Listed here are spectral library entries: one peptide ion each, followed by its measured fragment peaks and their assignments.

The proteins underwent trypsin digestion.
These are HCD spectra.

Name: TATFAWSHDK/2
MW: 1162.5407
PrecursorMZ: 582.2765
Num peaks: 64
101.071 29
110.071 73 imm. H
119.081 20
120.081 26 imm. F
129.102 54 y_1-H2O
131.118 40
136.075 52
145.097 80 a_2
147.112 27 y_1
159.112 45
173.091 82 b_2
174.054 32
175.118 36
187.108 21
202.082 19
221.128 100
223.155 27
226.118 24
227.175 20
228.135 19
233.129 17
242.149 47
243.108 54
249.122 38
251.149 24
256.129 20 b_3-H2O
262.140 14 y_2
273.135 15
274.139 16 b_3
301.128 27
311.176 15
339.166 16
344.132 35
356.191 75
359.203 16
373.172 18
399.198 24 y_3
424.254 18
469.279 33
478.725 42
486.228 39 y_4
496.250 21
527.308 17
539.246 17
577.338 35
578.337 39
621.285 16
651.308 20
672.303 55 y_5
678.380 14
706.295 67
715.306 18
734.362 19
743.344 85 y_6
780.352 28
785.358 18
819.383 73
844.349 24
890.411 52 y_7
914.408 37
921.484 45
991.457 59 y_8
1032.516 15
1111.516 24
Estimated probability: 0.99